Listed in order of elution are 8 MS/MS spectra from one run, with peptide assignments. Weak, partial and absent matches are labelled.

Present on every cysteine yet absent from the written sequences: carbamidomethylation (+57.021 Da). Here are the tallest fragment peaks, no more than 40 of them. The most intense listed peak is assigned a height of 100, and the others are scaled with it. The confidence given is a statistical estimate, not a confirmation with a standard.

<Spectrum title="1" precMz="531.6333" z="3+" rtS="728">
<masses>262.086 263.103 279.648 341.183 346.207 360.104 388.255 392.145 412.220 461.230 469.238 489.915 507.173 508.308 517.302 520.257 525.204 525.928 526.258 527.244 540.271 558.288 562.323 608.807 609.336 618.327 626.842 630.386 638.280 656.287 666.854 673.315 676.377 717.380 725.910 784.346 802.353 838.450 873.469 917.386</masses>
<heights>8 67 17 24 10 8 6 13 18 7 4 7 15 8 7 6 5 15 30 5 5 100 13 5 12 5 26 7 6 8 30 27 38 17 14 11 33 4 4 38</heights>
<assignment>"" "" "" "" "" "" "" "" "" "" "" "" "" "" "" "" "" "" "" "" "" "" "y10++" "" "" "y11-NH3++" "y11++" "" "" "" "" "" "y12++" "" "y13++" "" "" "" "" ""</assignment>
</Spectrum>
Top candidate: AAVVETTGVRPHTVR
Confidence in the match: highly likely, 90%
Not ruled out: none
Calculated mass: 1591.8794 Da; Error: -0.9 ppm; Explained intensity: 14%

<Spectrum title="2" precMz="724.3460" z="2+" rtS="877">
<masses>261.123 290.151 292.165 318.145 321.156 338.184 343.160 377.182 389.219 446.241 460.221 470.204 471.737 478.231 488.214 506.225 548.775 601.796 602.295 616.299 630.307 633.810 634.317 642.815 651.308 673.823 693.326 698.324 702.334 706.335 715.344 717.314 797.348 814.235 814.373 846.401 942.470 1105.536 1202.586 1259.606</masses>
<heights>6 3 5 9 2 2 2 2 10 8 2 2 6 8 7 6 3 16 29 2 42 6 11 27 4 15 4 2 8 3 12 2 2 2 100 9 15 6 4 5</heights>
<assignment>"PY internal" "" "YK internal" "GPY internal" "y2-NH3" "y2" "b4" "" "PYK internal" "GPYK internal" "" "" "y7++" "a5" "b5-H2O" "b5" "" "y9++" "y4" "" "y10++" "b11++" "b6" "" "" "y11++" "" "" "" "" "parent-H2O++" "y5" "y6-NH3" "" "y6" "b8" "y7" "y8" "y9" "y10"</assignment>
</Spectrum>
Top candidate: TSGPYKPDTYRY
Confidence in the match: almost certain, 99%
Not ruled out: none
Calculated mass: 1446.6779 Da; Error: -0.3 ppm; Explained intensity: 84%

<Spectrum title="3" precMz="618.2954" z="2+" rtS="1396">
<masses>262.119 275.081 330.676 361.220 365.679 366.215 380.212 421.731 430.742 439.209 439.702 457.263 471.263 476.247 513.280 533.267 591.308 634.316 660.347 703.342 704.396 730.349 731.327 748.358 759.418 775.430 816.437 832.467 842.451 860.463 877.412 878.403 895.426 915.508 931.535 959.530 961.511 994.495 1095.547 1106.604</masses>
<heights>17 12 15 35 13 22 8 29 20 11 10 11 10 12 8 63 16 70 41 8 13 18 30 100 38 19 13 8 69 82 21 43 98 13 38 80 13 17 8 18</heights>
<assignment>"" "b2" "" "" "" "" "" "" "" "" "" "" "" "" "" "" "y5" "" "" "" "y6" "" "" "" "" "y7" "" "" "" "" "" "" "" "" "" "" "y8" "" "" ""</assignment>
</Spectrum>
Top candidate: CNWAISVTER
Confidence in the match: highly likely, 90%
Not ruled out: none
Calculated mass: 1234.5765 Da; Error: -0.2 ppm; Explained intensity: 6%
Likely interfering peptide: FLRQDVTVFNTGDSVR [z=3] - 361.220 (y3), 476.247 (y4), 533.267 (y5), 634.316 (y6), 660.347 (b5), 748.358 (y7), 759.418 (b6), 860.463 (b7), 895.426 (y8), 959.530 (b8), 994.495 (y9), 1095.547 (y10), 1106.604 (b9)

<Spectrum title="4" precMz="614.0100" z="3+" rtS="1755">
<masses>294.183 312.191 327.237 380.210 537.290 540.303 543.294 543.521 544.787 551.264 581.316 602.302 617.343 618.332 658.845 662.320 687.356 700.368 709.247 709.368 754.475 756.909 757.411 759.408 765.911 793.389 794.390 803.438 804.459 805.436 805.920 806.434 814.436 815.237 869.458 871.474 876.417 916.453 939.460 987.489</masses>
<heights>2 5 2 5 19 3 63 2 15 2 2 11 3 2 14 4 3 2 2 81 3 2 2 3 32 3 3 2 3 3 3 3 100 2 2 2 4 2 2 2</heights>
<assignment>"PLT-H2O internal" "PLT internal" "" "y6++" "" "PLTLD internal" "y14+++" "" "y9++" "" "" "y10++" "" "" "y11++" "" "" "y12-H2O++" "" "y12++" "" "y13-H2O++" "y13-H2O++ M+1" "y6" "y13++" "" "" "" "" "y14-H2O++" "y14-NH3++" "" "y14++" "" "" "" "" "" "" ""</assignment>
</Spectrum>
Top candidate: VLPLTLDITDREAVER
Confidence in the match: highly likely, 90%
Not ruled out: none
Calculated mass: 1839.0102 Da; Error: -1.1 ppm; Explained intensity: 83%

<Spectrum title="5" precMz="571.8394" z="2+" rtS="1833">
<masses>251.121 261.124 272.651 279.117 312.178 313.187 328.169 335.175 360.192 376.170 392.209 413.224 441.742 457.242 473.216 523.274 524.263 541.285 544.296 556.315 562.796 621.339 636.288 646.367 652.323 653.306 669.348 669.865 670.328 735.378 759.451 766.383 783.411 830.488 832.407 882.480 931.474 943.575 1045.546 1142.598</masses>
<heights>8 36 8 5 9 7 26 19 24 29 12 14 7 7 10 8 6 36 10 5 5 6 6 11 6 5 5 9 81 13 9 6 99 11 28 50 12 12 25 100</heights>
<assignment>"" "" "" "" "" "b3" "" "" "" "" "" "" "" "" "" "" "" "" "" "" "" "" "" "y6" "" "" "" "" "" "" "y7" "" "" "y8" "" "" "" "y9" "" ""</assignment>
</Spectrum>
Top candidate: AQLALGMVALR
Confidence in the match: highly likely, 90%
Not ruled out: none
Calculated mass: 1141.6641 Da; Error: +0.1 ppm; Explained intensity: 6%
Likely interfering peptide: PFMPVPYVIEQTHR [z=3] - 312.178 (y2), 376.170 (b3), 413.224 (y3), 473.216 (b4), 541.285 (y4), 670.328 (y5), 783.411 (y6), 832.407 (b7), 882.480 (y7), 931.474 (b8), 1142.598 (y9)

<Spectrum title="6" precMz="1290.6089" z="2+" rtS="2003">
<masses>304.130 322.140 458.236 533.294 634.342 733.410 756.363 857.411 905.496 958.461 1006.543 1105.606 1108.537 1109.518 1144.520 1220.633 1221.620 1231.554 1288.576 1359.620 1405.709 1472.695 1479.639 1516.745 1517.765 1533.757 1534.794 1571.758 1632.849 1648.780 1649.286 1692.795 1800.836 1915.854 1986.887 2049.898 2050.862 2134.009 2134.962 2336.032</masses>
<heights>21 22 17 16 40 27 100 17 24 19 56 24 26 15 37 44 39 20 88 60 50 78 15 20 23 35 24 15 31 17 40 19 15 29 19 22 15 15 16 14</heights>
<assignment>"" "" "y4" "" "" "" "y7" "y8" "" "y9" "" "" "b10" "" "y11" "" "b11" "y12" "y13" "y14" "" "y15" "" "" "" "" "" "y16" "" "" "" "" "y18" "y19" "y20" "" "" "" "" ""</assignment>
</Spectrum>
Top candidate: LSFVFADDNVLAGSGETTPNSPDAR
Confidence in the match: almost certain, 99%
Not ruled out: none
Calculated mass: 2579.2140 Da; Error: -4.2 ppm; Explained intensity: 47%

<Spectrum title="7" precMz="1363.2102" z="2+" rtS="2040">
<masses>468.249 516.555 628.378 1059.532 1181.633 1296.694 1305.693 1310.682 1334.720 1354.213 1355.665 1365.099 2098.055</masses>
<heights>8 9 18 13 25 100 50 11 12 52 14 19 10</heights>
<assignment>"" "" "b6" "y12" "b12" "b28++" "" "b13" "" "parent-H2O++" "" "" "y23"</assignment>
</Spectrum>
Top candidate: ILSASRPGGARDEGSVLGGVGLGSLLGDD
Confidence in the match: about even, 60%
Not ruled out: none of these (about even, 40%)

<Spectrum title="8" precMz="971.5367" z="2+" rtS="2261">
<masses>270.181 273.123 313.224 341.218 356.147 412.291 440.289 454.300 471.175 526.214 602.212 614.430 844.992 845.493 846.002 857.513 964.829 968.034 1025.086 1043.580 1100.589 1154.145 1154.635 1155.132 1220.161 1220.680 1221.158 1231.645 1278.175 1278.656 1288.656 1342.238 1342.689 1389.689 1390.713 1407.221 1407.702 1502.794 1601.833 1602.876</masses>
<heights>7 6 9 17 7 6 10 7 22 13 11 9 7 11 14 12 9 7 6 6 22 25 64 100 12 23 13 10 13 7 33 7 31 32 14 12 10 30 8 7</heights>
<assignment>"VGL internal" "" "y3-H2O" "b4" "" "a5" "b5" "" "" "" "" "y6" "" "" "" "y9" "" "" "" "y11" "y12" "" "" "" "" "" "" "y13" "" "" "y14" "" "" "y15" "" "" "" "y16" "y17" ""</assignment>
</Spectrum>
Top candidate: AVGLVLTGMGADGADGLLAIK
Confidence in the match: highly likely, 90%
Not ruled out: none
Calculated mass: 1941.0605 Da; Error: -0.8 ppm; Explained intensity: 31%

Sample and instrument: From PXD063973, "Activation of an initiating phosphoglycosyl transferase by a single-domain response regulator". The sample was sourced from Myxococcus xanthus DK 1622. Recorded for this sample: strain: DK1622 background; material: cells. The digest was prepared with trypsin. Instrument: Orbitrap Exploris 480; fragmentation: HCD.